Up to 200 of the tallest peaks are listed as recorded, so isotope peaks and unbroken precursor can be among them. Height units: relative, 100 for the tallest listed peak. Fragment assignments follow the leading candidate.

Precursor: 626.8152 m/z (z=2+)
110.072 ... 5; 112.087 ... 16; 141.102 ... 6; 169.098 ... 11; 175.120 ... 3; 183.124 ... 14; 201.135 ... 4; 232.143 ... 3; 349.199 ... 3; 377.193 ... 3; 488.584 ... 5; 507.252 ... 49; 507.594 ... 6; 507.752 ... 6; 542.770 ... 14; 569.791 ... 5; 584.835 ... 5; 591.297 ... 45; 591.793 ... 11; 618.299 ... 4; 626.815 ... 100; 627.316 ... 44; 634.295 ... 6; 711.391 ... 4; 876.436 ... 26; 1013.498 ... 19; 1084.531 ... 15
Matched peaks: y1 +R = 175.120, y2 +G = 232.143, y5 +EC(cam)L = 634.295, y6 +K(gg) = 876.436, y7 +H = 1013.498, y7^2 = 507.252, y8 +A = 1084.531, y8^2 = 542.770, y9^2 +P = 591.297, b2 +AP = 169.098, b4 +AH = 377.193, a2 = 141.102, a4 = 349.199, precursor-NH3^2 = 618.299, precursor^2 = 626.815, imm(H) = 110.072, imm(R-NH3) = 112.087, y7^2 isotope = 507.752, precursor^2 isotope = 627.316
Peptide call: APAHK(gg)EC(cam)LGR (0.99)
Mods: a diglycine remnant of ubiquitin on K5 and carbamidomethylation on C7
Chemical formula: C51H85N19O16S
Theoretical neutral mass: 1251.6142 Da
Error: +1.3 ppm
Explained intensity: 88%
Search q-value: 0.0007
From protein: Proto-oncogene vav (Vav1, P27870)
Species: Mus musculus
Measured neutral mass: 1251.616 Da
Residues the ladder does not order: E6-L8

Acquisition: The specimen is from Mus musculus. Conditions of this sample: material: macrophages; treatment: lipopolysaccharide; extract: K-ε-GG ubiquitin remnant peptide enrichment. The proteins were cleaved with trypsin. Spectra from Q Exactive, fragmentation method HCD.